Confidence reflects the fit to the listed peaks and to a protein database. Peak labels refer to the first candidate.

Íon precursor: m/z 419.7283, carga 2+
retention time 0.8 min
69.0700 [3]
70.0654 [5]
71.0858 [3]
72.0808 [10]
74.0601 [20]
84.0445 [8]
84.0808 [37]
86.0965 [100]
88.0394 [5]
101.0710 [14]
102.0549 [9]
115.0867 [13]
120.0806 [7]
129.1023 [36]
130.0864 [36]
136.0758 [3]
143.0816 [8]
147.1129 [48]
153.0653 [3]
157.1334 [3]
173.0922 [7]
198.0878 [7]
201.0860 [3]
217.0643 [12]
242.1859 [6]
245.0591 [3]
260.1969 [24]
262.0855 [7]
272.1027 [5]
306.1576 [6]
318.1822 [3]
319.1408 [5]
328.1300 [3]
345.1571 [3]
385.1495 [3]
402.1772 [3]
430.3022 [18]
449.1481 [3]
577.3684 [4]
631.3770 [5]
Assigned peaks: 147.1129: y1 | 260.1969: y2 | 430.3022: y4 | 577.3684: y5 | 262.0855: b2 | 129.1023: y1-18 | 130.0864: y1-17 | 242.1859: y2-18 | 198.0878: b2-64 | 245.0591: b2-17 | 345.1571: b3-64 | 402.1772: b4-64 | 449.1481: b4-17 | 318.1822: int FGI | 319.1408: int NFG | 84.0808: imm(K-17) | 86.0965: imm(L/I) | 120.0806: imm(F)
Leading candidate: M(+15.99)NFGILK (0.99)
Formula: C38H63N9O10S
Precursor error: +0.2 ppm
Neutral mass: 837.442 Da

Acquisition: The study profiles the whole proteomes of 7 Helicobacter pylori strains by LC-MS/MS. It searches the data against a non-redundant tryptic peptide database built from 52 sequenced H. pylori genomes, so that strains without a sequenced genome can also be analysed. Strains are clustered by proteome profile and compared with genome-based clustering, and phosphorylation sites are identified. Sample details: organism: Helicobacter pylori. Proteolytic enzyme: trypsin.